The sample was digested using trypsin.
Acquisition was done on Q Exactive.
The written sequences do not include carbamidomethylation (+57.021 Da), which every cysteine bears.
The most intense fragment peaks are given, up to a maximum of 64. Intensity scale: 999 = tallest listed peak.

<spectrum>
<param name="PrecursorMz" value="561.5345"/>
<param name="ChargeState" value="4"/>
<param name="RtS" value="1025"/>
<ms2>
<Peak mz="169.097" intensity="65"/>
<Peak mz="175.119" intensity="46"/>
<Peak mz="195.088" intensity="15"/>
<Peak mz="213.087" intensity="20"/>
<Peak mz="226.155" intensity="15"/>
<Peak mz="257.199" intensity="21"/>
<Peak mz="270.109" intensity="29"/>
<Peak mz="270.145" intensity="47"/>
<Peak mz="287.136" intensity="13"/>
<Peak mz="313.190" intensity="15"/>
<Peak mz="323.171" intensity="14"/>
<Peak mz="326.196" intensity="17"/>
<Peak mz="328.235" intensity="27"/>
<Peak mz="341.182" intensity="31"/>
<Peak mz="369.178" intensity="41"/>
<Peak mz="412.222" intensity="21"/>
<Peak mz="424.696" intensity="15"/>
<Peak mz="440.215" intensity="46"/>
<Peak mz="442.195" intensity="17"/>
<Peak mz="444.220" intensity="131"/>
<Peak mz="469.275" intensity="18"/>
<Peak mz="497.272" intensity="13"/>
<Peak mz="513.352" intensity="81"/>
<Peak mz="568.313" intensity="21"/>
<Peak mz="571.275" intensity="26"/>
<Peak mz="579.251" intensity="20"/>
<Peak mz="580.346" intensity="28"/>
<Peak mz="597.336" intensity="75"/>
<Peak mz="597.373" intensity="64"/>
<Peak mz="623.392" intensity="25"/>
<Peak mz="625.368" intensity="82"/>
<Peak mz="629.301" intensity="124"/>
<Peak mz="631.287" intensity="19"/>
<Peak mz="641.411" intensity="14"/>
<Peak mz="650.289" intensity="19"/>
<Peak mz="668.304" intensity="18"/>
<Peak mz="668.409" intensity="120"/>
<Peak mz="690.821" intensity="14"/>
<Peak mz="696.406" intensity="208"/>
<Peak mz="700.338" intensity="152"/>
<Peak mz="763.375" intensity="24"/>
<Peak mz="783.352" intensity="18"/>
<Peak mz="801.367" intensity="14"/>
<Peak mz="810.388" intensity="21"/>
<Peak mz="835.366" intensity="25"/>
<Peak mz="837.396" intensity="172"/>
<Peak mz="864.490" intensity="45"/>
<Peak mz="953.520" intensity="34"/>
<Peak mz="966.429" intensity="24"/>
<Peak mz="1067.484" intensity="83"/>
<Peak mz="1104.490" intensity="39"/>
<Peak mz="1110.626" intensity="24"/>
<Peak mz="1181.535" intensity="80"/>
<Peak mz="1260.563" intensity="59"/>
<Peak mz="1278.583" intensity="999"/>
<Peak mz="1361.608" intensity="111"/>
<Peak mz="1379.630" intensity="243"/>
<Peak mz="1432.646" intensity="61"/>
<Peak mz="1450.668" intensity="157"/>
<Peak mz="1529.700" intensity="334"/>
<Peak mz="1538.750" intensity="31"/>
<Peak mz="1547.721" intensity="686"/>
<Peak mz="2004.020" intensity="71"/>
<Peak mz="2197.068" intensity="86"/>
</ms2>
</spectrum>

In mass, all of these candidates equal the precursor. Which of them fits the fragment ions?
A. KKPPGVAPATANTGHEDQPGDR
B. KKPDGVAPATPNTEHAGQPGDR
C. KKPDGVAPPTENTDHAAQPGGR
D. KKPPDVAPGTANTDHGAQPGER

Answer: B

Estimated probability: 99%
Fragment ions: 169.097 int(AP); 175.119 y_1; 213.087 int(PD); 226.155 int(KP); 257.199 b_2; 270.109 int(PDG); 270.145 int(PAT); 313.190 b_6++; 341.182 int(KPD); 369.178 int(PDGV); 440.215 int(PDGVA); 442.195 int(PNTE); 444.220 y_4; 469.275 b_4; 579.251 int(PNTEH); 597.373 a_6; 625.368 b_6; 629.301 y_6; 631.287 y_12-NH3++; 650.289 int(PNTEHA); 668.409 a_7; 696.406 b_7; 700.338 y_7; 801.367 y_16-NH3++; 837.396 y_8; 864.490 b_9; 966.429 y_9; 1067.484 y_10; 1181.535 y_11; 1260.563 y_12-H2O; 1278.583 y_12; 1361.608 y_13-H2O; 1379.630 y_13; 1432.646 y_14-H2O; 1450.668 y_14; 1529.700 y_15-H2O; 1547.721 y_15